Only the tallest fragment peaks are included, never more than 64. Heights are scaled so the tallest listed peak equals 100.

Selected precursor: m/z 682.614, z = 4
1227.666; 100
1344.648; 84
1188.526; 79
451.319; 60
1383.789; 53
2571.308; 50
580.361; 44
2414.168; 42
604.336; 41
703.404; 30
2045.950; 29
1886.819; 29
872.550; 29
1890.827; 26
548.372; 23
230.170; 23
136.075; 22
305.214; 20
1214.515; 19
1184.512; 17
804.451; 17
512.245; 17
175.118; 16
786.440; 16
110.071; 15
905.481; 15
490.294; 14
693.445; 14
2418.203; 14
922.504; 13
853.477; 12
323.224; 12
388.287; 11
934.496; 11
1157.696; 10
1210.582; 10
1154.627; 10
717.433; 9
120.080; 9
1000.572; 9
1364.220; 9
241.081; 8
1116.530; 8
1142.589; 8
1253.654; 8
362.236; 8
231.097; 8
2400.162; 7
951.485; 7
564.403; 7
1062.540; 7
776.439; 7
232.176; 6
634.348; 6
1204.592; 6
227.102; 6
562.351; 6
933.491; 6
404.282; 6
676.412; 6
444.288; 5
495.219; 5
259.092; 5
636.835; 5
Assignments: 451.319 = y1, 564.403 = y2, 872.550 = y5, 1157.696 = y7, 1383.789 = y9, 922.504 = b5, 1142.589 = b7, 1344.648 = b9, 776.439 = b4-17, 905.481 = b5-17, 1364.220 = p^2+, 512.245 = int PEER, 120.080 = Imm-F, 136.075 = Imm-Y, 305.214 = cleaved tag
Sequence: [TMTpro]-RFQGEYGSDPEERPPNLK[TMTpro], very likely, 90%
Chemical formula: C108[13C]14H189N29[15N]4O37
Matched intensity: 29%
Cleavages seen: 7 of 17
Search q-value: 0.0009
From protein: U3 small nucleolar RNA-associated protein 25 homolog (Utp25, Q8BTT6)
Residues: 407-424
Species: Mus musculus
Observed mass: 2726.427 Da
Likely also present: [TMTpro]-GQNVTEEEC[Carbamidomethyl]LEK[TMTpro], charge 3, m/z 682.02; its peaks: 490.294 = b2, 580.361 = y2, 604.336 = b3, 693.445 = y3, 703.404 = b4, 804.451 = b5, 853.477 = y4, 933.491 = b6, 1062.540 = b7

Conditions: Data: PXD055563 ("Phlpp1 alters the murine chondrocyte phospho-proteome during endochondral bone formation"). The sample was taken from Mus musculus. The proteins underwent trypsin digestion. Instrument: Orbitrap Fusion Lumos.